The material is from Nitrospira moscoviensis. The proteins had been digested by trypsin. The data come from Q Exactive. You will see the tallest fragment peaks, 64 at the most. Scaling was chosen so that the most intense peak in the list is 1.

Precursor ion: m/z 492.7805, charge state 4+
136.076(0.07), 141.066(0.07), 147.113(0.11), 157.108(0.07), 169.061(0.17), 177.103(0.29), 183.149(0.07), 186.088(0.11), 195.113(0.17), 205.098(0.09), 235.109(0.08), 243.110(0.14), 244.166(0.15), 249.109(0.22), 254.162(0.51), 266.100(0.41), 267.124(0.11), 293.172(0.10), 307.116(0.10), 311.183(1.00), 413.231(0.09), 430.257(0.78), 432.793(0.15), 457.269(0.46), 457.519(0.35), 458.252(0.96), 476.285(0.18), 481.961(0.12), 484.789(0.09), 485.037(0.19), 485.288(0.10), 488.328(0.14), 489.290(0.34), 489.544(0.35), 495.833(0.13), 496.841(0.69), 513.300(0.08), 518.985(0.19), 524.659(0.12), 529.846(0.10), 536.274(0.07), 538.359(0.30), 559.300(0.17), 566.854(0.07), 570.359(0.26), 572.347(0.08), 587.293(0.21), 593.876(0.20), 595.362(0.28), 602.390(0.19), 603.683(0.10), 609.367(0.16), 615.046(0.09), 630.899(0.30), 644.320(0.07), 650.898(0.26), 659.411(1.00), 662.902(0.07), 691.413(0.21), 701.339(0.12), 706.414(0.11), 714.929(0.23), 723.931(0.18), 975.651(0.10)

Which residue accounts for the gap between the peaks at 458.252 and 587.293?
The residue mass of glutamate (E) is 129.043, which matches the gap of 129.041.

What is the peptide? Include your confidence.
RPGFEGGQM(ox)PLIRRLPK
P(correct): 99%

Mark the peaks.
* 311.183 = b3
* 659.411 = y12-CH4SO²⁺
* 458.252 = b4
* 430.257 = a4
* 496.841 = y8²⁺
* 254.162 = b2
* 538.359 = y9-CH4SO²⁺
* 630.899 = y11-CH4SO²⁺
* 570.359 = y9²⁺
* 691.413 = y12²⁺
* 587.293 = b5
* 559.300 = a5
* 244.166 = y2
* 243.110 = GGQ internal
* 488.328 = y8-NH3²⁺
* 701.339 = b7
* 147.113 = y1
* 975.651 = y8-NH3
* 293.172 = b3-H2O
* 644.320 = b6
* 662.902 = y11²⁺

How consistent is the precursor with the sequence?
The error is +2.1 ppm relative to the theoretical m/z of 492.7795.

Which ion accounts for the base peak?
m/z 311.183 is b3: the first 3 residues (RPG), charge 1+.